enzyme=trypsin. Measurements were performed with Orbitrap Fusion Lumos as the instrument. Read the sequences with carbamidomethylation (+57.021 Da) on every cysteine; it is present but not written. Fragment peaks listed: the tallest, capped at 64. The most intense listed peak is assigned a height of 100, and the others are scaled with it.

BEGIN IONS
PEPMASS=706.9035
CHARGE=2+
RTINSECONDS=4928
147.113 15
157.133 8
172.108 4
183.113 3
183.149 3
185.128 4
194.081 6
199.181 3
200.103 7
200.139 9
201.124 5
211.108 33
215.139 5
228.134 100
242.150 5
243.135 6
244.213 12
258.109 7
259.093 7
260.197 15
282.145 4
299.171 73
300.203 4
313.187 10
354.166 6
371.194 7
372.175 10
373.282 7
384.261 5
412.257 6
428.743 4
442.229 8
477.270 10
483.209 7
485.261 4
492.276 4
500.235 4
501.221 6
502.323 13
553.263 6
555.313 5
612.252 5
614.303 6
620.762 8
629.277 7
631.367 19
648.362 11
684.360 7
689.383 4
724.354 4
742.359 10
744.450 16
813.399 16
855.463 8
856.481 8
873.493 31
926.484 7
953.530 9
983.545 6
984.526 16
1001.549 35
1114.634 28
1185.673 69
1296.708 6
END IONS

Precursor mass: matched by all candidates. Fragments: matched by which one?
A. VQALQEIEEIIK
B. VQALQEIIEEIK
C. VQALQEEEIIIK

Answer: A
b and y ions matched: 13 for A, 11 for B and 11 for C.

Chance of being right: 0.99
Labelled peaks:
147.113 y1
260.197 y2
373.282 y3
502.323 y4
631.367 y5
744.450 y6
873.493 y7
1001.549 y8
1114.634 y9
1185.673 y10
228.134 b2
299.171 b3
412.257 b4
983.545 y8-18
984.526 y8-17
492.276 y8-18^2+
1296.708 y11-17
648.362 y11-18^2+
211.108 b2-17
282.145 b3-17
200.139 a2
384.261 a4
157.133 internal AL-28
172.108 internal QA-28
185.128 internal AL
200.103 internal QA
215.139 internal EI-28
242.150 internal LQ
243.135 internal EI
258.109 internal QE
259.093 internal EE
313.187 internal QAL
354.166 internal EIE-18
371.194 internal LQE
372.175 internal EIE
442.229 internal ALQE
485.261 internal IEEI
500.235 internal QEIE
501.221 internal EIEE